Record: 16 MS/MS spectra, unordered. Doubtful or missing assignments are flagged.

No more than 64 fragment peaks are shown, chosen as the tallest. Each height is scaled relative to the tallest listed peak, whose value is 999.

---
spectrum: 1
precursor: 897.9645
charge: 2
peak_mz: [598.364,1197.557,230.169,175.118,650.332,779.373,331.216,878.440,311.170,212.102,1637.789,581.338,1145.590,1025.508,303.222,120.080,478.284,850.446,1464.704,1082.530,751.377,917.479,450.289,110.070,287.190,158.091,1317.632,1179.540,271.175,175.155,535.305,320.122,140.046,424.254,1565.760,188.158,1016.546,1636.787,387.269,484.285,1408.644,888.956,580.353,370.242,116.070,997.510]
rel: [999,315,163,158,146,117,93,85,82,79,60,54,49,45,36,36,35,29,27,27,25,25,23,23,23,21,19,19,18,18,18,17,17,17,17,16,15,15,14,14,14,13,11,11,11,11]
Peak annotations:
- 120.080: imm(F)
- 158.091: y1-NH3
- 175.118: y1
- 212.102: internal PN
- 230.169: whole tag
- 271.175: y2-NH3
- 303.222: a1
- 311.170: internal PNV
- 320.122: internal FGD
- 331.216: b1
- 370.242: y3-NH3
- 387.269: y3
- 424.254: internal PNVL
- 450.289: a2
- 478.284: b2
- 484.285: y4-NH3
- 535.305: b3
- 581.338: y5-NH3
- 598.364: y5
- 650.332: b4
- 751.377: a5
- 779.373: b5
- 850.446: a6
- 878.440: b6
- 888.956: precursor-H2O++
- 917.479: y8
- 997.510: a7
- 1016.546: y9
- 1025.508: b7
- 1082.530: b8
- 1145.590: y10
- 1179.540: b9-H2O
- 1197.557: b9
- 1317.632: y12
- 1408.644: b11
- 1464.704: y13
Match: (tmt)-TFGDEVFGDPNVLR
Confidence: very high, 99%
Other contenders: n/a
Modifications: a TMT 6/10/11-plex tag on the N-terminus
Calculated monoisotopic mass: 1793.9151 Da
Intensity explained: 93%
Backbone bonds with an ion: 11 of 13
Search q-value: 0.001
Protein: Laminin subunit gamma-1 (NEMVEDRAFT_v1g119462, A7SIF3)
Specificity: one end was not made by the enzyme

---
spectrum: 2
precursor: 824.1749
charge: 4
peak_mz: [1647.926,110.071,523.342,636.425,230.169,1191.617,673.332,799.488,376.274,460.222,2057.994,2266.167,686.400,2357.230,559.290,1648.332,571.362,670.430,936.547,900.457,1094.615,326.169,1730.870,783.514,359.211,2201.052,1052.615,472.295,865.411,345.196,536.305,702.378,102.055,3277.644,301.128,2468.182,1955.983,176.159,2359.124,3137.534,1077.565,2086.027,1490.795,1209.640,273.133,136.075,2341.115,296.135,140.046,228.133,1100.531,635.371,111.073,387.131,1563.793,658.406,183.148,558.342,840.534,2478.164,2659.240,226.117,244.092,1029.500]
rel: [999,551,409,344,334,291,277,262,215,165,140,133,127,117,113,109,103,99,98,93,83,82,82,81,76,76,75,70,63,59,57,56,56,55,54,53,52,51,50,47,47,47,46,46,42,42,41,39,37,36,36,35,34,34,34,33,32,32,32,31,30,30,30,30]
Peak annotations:
- 102.055: imm(E)
- 110.071: imm(H)
- 111.073: imm(H) isotope
- 136.075: imm(Y)
- 226.117: internal PQ
- 228.133: internal NL
- 230.169: whole tag
- 244.092: internal NE
- 273.133: internal HY-CO
- 296.135: internal GTH
- 301.128: internal HY
- 345.196: b1
- 376.274: y1
- 460.222: b2
- 523.342: y2
- 559.290: b3
- 636.425: y3
- 673.332: b4
- 702.378: internal PSC(cam)K(tmt)
- 799.488: y4
- 900.457: b6
- 936.547: y5
- 1029.500: b7
- 1094.615: y7
- 1100.531: b15++
- 1209.640: y8
- 1563.793: y11
- 1730.870: b11
- 1955.983: b13
- 2478.164: b18-NH3
Match: (tmt)-DDVNLNEPSC(cam)K(tmt)PQEN(deam)GTHYIFK(tmt)
Confidence: very high, 98%
Other contenders: n/a
Modifications: a TMT 6/10/11-plex tag on the N-terminus, carbamidomethylation on C10, a TMT 6/10/11-plex tag on K11, deamidation on N15 and a TMT 6/10/11-plex tag on K22
Calculated monoisotopic mass: 3292.6643 Da
Intensity explained: 52%
Backbone bonds with an ion: 15 of 21
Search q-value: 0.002
Protein: Uncharacterized protein (NEMVEDRAFT_v1g238064, A7RGF1)

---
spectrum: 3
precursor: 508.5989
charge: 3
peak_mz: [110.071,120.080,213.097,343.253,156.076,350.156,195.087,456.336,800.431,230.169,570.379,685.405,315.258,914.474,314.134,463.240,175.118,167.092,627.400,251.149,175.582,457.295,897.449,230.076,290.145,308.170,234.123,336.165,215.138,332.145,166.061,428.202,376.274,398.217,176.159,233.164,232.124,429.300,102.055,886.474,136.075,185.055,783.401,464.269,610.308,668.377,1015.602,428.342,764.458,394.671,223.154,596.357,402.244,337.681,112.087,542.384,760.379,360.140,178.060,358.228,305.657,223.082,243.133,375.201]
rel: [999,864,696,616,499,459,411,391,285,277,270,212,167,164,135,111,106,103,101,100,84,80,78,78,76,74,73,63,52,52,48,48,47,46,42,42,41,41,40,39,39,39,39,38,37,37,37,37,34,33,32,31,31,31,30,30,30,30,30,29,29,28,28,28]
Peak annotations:
- 110.071: imm(H)
- 120.080: imm(F)
- 156.076: y1
- 175.582: y3++
- 195.087: y2-H2O
- 213.097: y2
- 223.154: internal IH-CO
- 230.076: internal ND
- 230.169: whole tag
- 232.124: y4++
- 251.149: internal IH
- 305.657: y5++
- 308.170: internal IHG
- 315.258: a1
- 332.145: y3-H2O
- 343.253: b1
- 350.156: y3
- 375.201: internal NFI
- 398.217: internal FIH
- 428.342: a2
- 456.336: b2
- 463.240: y4
- 542.384: a3
- 570.379: b3
- 610.308: y5
- 668.377: b4-NH3
- 685.405: b4
- 783.401: b5-NH3
- 800.431: b5
- 886.474: a6
- 897.449: b6-NH3
- 914.474: b6
Match: (tmt)-LLNDDNFIHGH
Confidence: very high, 99%
Other contenders: n/a
Modifications: a TMT 6/10/11-plex tag on the N-terminus
Calculated monoisotopic mass: 1522.7731 Da
Intensity explained: 82%
Backbone bonds with an ion: 10 of 10
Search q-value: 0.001
Protein: Outer dynein arm-docking complex subunit 4 (NEMVEDRAFT_v1g99563, A7S020)
Specificity: one end was not made by the enzyme

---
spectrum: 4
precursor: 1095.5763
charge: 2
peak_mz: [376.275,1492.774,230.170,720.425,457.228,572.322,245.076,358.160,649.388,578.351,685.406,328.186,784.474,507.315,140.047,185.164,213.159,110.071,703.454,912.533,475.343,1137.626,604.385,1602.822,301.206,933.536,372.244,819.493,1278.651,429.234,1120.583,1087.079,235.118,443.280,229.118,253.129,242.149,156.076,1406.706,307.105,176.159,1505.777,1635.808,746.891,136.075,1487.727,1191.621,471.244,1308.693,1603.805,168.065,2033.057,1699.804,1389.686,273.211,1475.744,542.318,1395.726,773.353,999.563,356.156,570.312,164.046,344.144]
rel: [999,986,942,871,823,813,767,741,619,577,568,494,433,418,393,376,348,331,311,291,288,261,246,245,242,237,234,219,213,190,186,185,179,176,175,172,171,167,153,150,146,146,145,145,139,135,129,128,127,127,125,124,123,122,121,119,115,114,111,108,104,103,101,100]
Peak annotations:
- 185.164: a2
- 213.159: b2
- 229.118: internal ID
- 230.170: whole tag
- 242.149: internal IQ
- 245.076: internal DE
- 328.186: b3
- 356.156: internal PSGN
- 358.160: internal IDE
- 376.275: y1
- 429.234: a4
- 457.228: b4
- 471.244: internal IDEI
- 507.315: y2
- 542.318: a5
- 570.312: b5
- 578.351: y3
- 649.388: y4
- 720.425: y5
- 746.891: y13++
- 819.493: y6
- 933.536: y7
- 1137.626: y9
- 1308.693: y11
- 1395.726: y12
- 1475.744: y13-NH3
- 1492.774: y13
- 1602.822: y14-H2O
- 1603.805: y14-NH3
Match: VIDEIQPSGNGFNVAAAMK(tmt)
Confidence: very high, 99%
Other contenders: n/a
Modifications: a TMT 6/10/11-plex tag on K19
Calculated monoisotopic mass: 2189.1353 Da
Intensity explained: 60%
Backbone bonds with an ion: 15 of 18
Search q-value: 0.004
Protein: Uncharacterized protein (NEMVEDRAFT_v1g207976, A7S7G8)

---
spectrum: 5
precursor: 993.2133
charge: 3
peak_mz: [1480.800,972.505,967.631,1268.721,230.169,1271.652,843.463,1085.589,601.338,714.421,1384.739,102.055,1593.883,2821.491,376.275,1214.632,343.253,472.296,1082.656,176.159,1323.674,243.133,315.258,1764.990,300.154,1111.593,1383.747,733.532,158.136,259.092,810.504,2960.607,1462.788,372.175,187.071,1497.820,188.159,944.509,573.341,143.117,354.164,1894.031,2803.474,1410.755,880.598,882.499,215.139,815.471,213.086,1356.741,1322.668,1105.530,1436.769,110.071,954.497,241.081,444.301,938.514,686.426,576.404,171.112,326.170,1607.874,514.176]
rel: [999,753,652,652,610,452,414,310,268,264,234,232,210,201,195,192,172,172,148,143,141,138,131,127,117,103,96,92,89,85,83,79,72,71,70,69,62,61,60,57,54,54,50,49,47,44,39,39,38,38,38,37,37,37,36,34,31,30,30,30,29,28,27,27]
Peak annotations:
- 102.055: imm(E)
- 143.117: internal GI-CO
- 171.112: internal GI
- 187.071: internal EG
- 213.086: internal PD
- 215.139: internal EL-CO
- 230.169: whole tag
- 241.081: internal EE-H2O
- 243.133: internal EL
- 259.092: internal EE
- 300.154: internal LEG
- 315.258: a1
- 326.170: internal LPD
- 343.253: b1
- 354.164: internal EEL-H2O
- 372.175: internal EEL
- 376.275: y1
- 444.301: a2
- 472.296: b2
- 514.176: internal PDGEN(deam)
- 573.341: a3
- 601.338: b3
- 686.426: a4
- 714.421: b4
- 733.532: y2
- 815.471: a5
- 843.463: b5
- 880.598: y3
- 882.499: y12++
- 938.514: y13-NH3++
- 944.509: a6
- 954.497: b6-H2O
- 967.631: y4
- 972.505: b6
- 1082.656: y5
- 1085.589: b7
- 1214.632: b8
- 1268.721: y7
- 1271.652: b9
- 1356.741: a10
- 1383.747: y8
- 1384.739: b10
- 1462.788: y9-H2O
- 1480.800: y9
- 1497.820: b11
- 1593.883: y10
Match: (tmt)-IEELEELEGILPDGEN(deam)SFK(tmt)K(tmt)
Confidence: very high, 99%
Other contenders: n/a
Modifications: a TMT 6/10/11-plex tag on the N-terminus, deamidation on N16, a TMT 6/10/11-plex tag on K19 and a TMT 6/10/11-plex tag on K20
Calculated monoisotopic mass: 2976.6152 Da
Intensity explained: 86%
Backbone bonds with an ion: 18 of 19
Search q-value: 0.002
Protein: Gelsolin-like domain-containing protein (NEMVEDRAFT_v1g243391, A7S7K4)

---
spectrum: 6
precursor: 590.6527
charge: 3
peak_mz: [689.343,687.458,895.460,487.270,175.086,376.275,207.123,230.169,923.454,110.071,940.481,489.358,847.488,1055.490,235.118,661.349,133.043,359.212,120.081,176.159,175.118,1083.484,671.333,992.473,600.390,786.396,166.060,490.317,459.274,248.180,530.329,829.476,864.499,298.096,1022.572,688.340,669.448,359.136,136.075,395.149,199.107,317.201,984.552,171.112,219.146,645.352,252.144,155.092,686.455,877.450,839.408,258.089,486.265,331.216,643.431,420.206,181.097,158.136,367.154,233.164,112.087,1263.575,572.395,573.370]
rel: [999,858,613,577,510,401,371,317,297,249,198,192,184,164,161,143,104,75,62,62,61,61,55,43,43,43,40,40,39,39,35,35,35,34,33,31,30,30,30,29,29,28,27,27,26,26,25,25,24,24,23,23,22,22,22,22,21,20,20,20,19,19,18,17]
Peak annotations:
- 110.071: imm(H)
- 133.043: imm(C(cam))
- 171.112: internal PT-CO
- 181.097: internal PT-H2O
- 199.107: internal PT
- 207.123: internal PH-CO
- 230.169: whole tag
- 235.118: internal PH
- 258.089: internal C(cam)P
- 298.096: internal HC(cam)
- 331.216: a1
- 359.136: internal C(cam)PT
- 359.212: b1
- 376.275: y1
- 395.149: internal PHC(cam)
- 459.274: a2
- 487.270: b2
- 489.358: y2
- 572.395: y3-H2O
- 661.349: a3
- 669.448: y4-H2O
- 671.333: b3-H2O
- 687.458: y4
- 689.343: b3
- 786.396: b4
- 829.476: y5-H2O
- 847.488: y5
- 895.460: a5
- 923.454: b5
- 984.552: y6
- 1055.490: a6
- 1083.484: b6
- 1263.575: b8-H2O
Match: (tmt)-EQW(ox)PHC(cam)PTIK(tmt)
Confidence: high, 90%
Other contenders: n/a
Modifications: a TMT 6/10/11-plex tag on the N-terminus, oxidation on W3, carbamidomethylation on C6 and a TMT 6/10/11-plex tag on K10
Calculated monoisotopic mass: 1768.9336 Da
Intensity explained: 79%
Backbone bonds with an ion: 8 of 9
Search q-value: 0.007
Protein: Peptidase C1A papain C-terminal domain-containing protein (NEMVEDRAFT_v1g191860, A7SNX0)

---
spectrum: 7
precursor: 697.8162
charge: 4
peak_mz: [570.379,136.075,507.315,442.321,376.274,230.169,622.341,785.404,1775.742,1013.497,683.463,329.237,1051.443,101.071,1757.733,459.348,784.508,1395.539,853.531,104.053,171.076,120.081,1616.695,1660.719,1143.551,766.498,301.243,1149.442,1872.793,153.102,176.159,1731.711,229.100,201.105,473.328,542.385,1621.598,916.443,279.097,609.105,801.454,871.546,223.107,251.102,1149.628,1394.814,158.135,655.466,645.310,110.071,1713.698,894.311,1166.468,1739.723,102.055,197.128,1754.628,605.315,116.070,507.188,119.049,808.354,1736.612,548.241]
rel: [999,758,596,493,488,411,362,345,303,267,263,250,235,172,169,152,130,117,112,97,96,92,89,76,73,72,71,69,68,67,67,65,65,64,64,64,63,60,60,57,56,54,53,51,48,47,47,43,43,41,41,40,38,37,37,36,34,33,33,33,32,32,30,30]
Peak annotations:
- 101.071: imm(Q)
- 102.055: imm(E)
- 104.053: imm(M)
- 136.075: imm(Y)
- 201.105: internal PM-CO
- 223.107: internal SY-CO
- 229.100: internal PM
- 230.169: whole tag
- 251.102: internal SY
- 279.097: internal YD
- 301.243: a1
- 329.237: b1
- 376.274: y1
- 442.321: b2
- 507.188: internal DPMY
- 507.315: y2
- 542.385: a3
- 570.379: b3
- 605.315: y3-NH3
- 622.341: y3
- 655.466: a4
- 683.463: b4
- 766.498: b5-H2O
- 784.508: b5
- 785.404: y4
- 853.531: b6-H2O
- 871.546: b6
- 916.443: y5
- 1013.497: y6
- 1149.628: b8
- 1395.539: y10
- 1621.598: y12-H2O
- 1660.719: b13
- 1736.612: y13-H2O
- 1754.628: y13
- 1757.733: b14-H2O
- 1775.742: b14
- 1872.793: b15
Match: (tmt)-VLQLTSYDEDGGDDPMYDMK(tmt) with a calcium ion in place of two protons (+37.947 Da); the site is not settled
Confidence: high, 90%
Other contenders: n/a
Protein: Vinculin (NEMVEDRAFT_v1g245872, A7SKI3)

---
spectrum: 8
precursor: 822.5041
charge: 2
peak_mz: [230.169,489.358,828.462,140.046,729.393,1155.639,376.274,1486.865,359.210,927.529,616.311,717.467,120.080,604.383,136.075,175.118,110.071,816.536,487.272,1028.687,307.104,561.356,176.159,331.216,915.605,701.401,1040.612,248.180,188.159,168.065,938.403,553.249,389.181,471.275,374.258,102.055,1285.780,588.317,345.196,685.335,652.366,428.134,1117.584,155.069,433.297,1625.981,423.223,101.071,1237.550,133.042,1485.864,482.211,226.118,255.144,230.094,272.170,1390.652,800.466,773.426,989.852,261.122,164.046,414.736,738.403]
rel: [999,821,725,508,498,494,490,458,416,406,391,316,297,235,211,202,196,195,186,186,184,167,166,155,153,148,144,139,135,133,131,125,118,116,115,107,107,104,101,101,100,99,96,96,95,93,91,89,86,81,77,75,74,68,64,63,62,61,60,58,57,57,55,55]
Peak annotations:
- 101.071: imm(Q)
- 102.055: imm(E)
- 230.169: whole tag
- 331.216: a1
- 359.210: b1
- 376.274: y1
- 487.272: b2
- 489.358: y2
- 588.317: a3
- 604.383: y3
- 616.311: b3
- 701.401: a4
- 717.467: y4
- 729.393: b4
- 800.466: a5
- 816.536: y5
- 828.462: b5
- 915.605: y6
- 927.529: b6
- 1028.687: y7
- 1040.612: b7
- 1155.639: b8
- 1285.780: y9
Match: (tmt)-EQELVVIDLK(tmt)
Confidence: very high, 99%
Other contenders: n/a
Modifications: a TMT 6/10/11-plex tag on the N-terminus and a TMT 6/10/11-plex tag on K10
Calculated monoisotopic mass: 1642.9911 Da
Intensity explained: 59%
Backbone bonds with an ion: 9 of 9
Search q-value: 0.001
Protein: Lethal giant larvae homologue 2 domain-containing protein (NEMVEDRAFT_v1g85009, A7RKR7)
Specificity: one end was not made by the enzyme

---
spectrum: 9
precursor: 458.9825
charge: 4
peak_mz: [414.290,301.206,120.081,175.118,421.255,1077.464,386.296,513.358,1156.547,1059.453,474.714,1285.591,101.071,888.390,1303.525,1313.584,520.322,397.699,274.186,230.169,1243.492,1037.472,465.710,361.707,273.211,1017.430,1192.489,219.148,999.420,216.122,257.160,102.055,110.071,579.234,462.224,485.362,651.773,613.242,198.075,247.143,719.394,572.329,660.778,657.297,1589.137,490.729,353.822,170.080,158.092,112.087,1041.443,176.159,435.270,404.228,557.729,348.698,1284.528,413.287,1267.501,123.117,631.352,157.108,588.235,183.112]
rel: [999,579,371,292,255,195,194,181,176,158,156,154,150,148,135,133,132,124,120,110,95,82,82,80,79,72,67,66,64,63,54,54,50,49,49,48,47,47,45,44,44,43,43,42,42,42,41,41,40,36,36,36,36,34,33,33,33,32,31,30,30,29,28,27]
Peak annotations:
- 101.071: imm(Q)
- 102.055: imm(E)
- 112.087: imm(R-NH3)
- 120.081: imm(F)
- 157.108: y1-H2O
- 158.092: y1-NH3
- 175.118: y1
- 219.148: internal VF-CO
- 230.169: whole tag
- 247.143: internal VF
- 257.160: y2-NH3
- 273.211: a1
- 274.186: y2
- 301.206: b1
- 386.296: a2
- 404.228: y3-NH3
- 414.290: b2
- 421.255: y3
- 485.362: a3
- 513.358: b3
- 520.322: y4
- 588.235: y10-NH3++
- 631.352: y5-H2O
- 651.773: y11-H2O++
- 660.778: y11++
- 1037.472: b8
- 1059.453: y9-H2O
- 1077.464: y9
- 1192.489: y10
- 1285.591: a10
- 1303.525: y11-NH3
- 1313.584: b10
Match: (tmt)-ALVQDEGGFEVFVR with a calcium ion in place of two protons (+37.947 Da) (unlocalised)
Confidence: high, 90%
Other contenders: n/a
Protein: UspA domain-containing protein (NEMVEDRAFT_v1g197410, A7RI05)

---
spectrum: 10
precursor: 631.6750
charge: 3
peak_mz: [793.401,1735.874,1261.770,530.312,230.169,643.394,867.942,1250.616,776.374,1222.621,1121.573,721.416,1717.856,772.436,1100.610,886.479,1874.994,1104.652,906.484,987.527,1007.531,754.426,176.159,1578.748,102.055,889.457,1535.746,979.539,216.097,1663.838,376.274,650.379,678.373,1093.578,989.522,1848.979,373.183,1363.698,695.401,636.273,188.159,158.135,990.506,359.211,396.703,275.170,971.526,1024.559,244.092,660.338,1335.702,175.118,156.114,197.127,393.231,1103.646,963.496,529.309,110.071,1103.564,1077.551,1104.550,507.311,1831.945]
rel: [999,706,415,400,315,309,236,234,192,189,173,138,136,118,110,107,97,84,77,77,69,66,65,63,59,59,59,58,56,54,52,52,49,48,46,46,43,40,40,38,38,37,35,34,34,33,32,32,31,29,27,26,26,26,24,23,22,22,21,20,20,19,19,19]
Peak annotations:
- 102.055: imm(E)
- 216.097: internal TN
- 230.169: whole tag
- 244.092: internal NE
- 275.170: b2++
- 376.274: y1
- 393.231: b1
- 530.312: y3
- 643.394: y4
- 650.379: a3
- 678.373: b3
- 754.426: y5-H2O
- 772.436: y5
- 776.374: b4-NH3
- 793.401: b4
- 886.479: y6
- 889.457: b5-NH3
- 906.484: b5
- 979.539: a6
- 987.527: y7
- 989.522: b6-H2O
- 990.506: b6-NH3
- 1007.531: b6
- 1093.578: a7
- 1100.610: y8
- 1103.564: b7-H2O
- 1104.550: b7-NH3
- 1121.573: b7
- 1222.621: a8
- 1250.616: b8
- 1335.702: a9
- 1363.698: b9
Match: (tmt)-YREDITNELN(-nh3)GK(tmt)
Confidence: moderate, 75%
Other contenders: anything else, very low, 25%

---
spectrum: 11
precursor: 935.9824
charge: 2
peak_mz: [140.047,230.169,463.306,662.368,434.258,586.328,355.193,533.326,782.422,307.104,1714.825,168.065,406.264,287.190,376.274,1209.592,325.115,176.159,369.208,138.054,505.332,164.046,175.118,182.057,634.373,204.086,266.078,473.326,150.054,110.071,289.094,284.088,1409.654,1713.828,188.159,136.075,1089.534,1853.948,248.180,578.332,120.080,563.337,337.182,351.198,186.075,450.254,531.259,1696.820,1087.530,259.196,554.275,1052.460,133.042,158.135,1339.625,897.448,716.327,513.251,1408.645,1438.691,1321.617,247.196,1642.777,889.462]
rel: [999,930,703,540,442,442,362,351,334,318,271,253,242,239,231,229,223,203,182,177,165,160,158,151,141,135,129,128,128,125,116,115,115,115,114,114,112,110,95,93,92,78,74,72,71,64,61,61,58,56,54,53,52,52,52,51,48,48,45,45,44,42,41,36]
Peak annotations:
- 120.080: imm(F)
- 230.169: whole tag
- 259.196: a1
- 287.190: b1
- 376.274: y1
- 406.264: a2
- 434.258: b2
- 463.306: y2
- 505.332: a3
- 533.326: b3
- 578.332: y3
- 634.373: a4
- 662.368: b4
- 782.422: y5
- 897.448: y6
- 1089.534: b8
- 1209.592: y9
- 1408.645: b11
Match: (tmt)-GFVEPNTN(deam)GFDSK(tmt)
Confidence: very high, 99%
Other contenders: n/a
Modifications: a TMT 6/10/11-plex tag on the N-terminus, deamidation on N8 and a TMT 6/10/11-plex tag on K13
Calculated monoisotopic mass: 1869.9514 Da
Intensity explained: 43%
Backbone bonds with an ion: 9 of 12
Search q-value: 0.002
Protein: Cystathionine beta-synthase (NEMVEDRAFT_v1g204029, A7RYI9)

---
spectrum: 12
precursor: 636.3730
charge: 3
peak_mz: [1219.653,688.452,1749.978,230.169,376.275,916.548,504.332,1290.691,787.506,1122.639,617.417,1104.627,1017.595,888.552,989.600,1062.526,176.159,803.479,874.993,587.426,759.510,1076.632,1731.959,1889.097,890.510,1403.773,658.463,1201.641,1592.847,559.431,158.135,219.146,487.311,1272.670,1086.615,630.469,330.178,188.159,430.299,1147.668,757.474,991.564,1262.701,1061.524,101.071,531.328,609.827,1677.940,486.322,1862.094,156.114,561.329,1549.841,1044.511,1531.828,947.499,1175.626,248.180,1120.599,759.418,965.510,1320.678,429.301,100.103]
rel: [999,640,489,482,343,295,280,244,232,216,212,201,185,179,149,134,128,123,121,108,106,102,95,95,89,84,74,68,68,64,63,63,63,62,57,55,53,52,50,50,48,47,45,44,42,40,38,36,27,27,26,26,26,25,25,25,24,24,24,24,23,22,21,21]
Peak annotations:
- 101.071: imm(Q)
- 230.169: whole tag
- 376.275: y1
- 486.322: y2-H2O
- 487.311: y2-NH3
- 504.332: y2
- 559.431: a1
- 587.426: b1
- 617.417: y3
- 630.469: a2
- 658.463: b2
- 688.452: y4
- 759.510: a3
- 787.506: b3
- 803.479: y5
- 888.552: a4
- 890.510: y6
- 916.548: b4
- 989.600: a5
- 991.564: y7
- 1017.595: b5
- 1076.632: a6
- 1086.615: b6-H2O
- 1104.627: b6
- 1120.599: y8
- 1201.641: b7-H2O
- 1219.653: b7
- 1262.701: a8
- 1272.670: b8-H2O
- 1290.691: b8
- 1320.678: y10
- 1403.773: b9
- 1531.828: b10
Match: (tmt)-K(tmt)AEETSN(deam)ALQK(tmt)
Confidence: very high, 99%
Other contenders: n/a
Modifications: a TMT 6/10/11-plex tag on the N-terminus, a TMT 6/10/11-plex tag on K1, deamidation on N7 and a TMT 6/10/11-plex tag on K11
Calculated monoisotopic mass: 1906.0980 Da
Intensity explained: 72%
Backbone bonds with an ion: 10 of 10
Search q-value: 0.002
Protein: Uncharacterized protein (NEMVEDRAFT_v1g233305, A7SK16)

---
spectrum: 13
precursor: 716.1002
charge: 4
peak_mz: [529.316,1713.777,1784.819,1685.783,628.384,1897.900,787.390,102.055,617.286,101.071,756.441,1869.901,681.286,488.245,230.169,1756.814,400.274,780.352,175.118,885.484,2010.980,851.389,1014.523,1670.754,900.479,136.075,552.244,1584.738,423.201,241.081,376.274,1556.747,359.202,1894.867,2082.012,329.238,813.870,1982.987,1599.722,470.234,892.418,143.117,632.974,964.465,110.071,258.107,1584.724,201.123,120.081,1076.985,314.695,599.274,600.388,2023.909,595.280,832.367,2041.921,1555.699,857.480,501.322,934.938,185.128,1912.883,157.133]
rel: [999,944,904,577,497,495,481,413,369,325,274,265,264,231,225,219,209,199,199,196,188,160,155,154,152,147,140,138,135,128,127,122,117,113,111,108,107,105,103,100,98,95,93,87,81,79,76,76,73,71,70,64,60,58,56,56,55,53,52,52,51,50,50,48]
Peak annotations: none made
Match: unassigned

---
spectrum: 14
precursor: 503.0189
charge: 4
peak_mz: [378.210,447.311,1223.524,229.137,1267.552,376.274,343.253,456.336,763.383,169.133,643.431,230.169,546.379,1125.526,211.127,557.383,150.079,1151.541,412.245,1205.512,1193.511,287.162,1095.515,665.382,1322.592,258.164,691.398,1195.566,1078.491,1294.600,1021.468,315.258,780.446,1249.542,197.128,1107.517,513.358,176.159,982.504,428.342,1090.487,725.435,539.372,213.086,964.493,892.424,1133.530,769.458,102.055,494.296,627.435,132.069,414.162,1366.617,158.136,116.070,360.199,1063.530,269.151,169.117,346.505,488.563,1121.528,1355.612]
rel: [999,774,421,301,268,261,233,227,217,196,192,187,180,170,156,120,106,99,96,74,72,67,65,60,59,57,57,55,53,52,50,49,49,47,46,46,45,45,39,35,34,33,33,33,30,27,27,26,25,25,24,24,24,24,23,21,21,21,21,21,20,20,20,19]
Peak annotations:
- 102.055: imm(E)
- 230.169: whole tag
- 315.258: a1
- 343.253: b1
- 376.274: y1
- 428.342: a2
- 447.311: y2
- 456.336: b2
- 539.372: b3-H2O
- 546.379: y3
- 557.383: b3
- 643.431: y4
- 769.458: b5
- 964.493: y7-H2O
- 982.504: y7
- 1249.542: b9-H2O
- 1267.552: b9
- 1355.612: y10
- 1366.617: b10
Match: (tmt)-LITPDEESDVPVAK(tmt) with a calcium ion in place of two protons (+37.947 Da); the site is not settled
Confidence: high, 90%
Other contenders: n/a
Protein: Caprin-1 dimerization domain-containing protein (NEMVEDRAFT_v1g245801, A7SK30)

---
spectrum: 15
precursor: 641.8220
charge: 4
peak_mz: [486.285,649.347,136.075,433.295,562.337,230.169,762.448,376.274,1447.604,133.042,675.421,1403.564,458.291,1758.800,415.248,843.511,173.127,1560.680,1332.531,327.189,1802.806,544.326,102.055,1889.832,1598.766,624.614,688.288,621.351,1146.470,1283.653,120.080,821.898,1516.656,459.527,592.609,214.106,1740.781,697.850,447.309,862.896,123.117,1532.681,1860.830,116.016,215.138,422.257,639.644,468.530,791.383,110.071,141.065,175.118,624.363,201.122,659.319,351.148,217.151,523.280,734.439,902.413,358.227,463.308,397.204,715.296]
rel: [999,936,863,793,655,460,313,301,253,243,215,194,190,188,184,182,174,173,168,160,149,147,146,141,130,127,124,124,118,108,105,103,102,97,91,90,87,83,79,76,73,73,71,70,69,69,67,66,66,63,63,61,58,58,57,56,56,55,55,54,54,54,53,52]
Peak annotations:
- 102.055: imm(E)
- 133.042: imm(C(cam))
- 136.075: imm(Y)
- 173.127: internal SL-CO
- 201.122: internal SL
- 217.151: y2++
- 230.169: whole tag
- 358.227: b2
- 376.274: y1
- 415.248: b3
- 433.295: y2
- 458.291: a4
- 486.285: b4
- 544.326: y3-H2O
- 562.337: y3
- 621.351: a5
- 649.347: b5
- 675.421: y4
- 821.898: y13++
- 1146.470: b9
- 1447.604: b12
- 1532.681: a13
- 1560.680: b13
- 1802.806: b15
- 1889.832: b16
Match: (tmt)-GAGAYIC(cam)GEETALIESLEGK(tmt) with a calcium ion in place of two protons (+37.947 Da) (unlocalised)
Confidence: high, 90%
Other contenders: n/a
Protein: NADH dehydrogenase [ubiquinone] flavoprotein 1, mitochondrial (NEMVEDRAFT_v1g181539, A7RST7)

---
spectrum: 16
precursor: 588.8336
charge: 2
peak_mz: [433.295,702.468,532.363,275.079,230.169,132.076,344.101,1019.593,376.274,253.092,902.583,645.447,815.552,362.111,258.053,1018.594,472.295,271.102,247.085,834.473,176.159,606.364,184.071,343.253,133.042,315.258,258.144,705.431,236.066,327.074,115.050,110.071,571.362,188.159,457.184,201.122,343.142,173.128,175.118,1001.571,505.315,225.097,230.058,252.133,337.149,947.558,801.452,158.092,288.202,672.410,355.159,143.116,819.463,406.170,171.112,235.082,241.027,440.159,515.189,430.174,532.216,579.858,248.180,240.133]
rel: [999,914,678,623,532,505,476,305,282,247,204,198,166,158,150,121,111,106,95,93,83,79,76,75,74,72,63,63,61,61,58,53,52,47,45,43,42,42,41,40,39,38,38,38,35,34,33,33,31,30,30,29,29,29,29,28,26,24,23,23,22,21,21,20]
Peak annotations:
- 133.042: imm(C(cam))
- 143.116: internal IG-CO
- 171.112: internal IG
- 173.128: internal SI-CO
- 201.122: internal SI
- 230.169: whole tag
- 240.133: internal SIG-H2O
- 247.085: a2
- 258.053: b2-NH3
- 258.144: internal SIG
- 275.079: b2
- 344.101: b3-H2O
- 362.111: b3
- 376.274: y1
- 433.295: y2
- 457.184: b4-H2O
- 515.189: b5-NH3
- 532.216: b5
- 532.363: y3
- 645.447: y4
- 702.468: y5
- 815.552: y6
- 902.583: y7
Match: NC(cam)SIGLVGK(tmt)
Confidence: very high, 99%
Other contenders: n/a
Modifications: carbamidomethylation on C2 and a TMT 6/10/11-plex tag on K9
Calculated monoisotopic mass: 1175.6535 Da
Intensity explained: 66%
Backbone bonds with an ion: 7 of 8
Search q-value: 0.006
Protein: Proteasome subunit alpha type (NEMVEDRAFT_v1g10968, A7SI51)

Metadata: The sample comes from Nematostella vectensis. Proteolysis: trypsin. Which instrument? Q Exactive.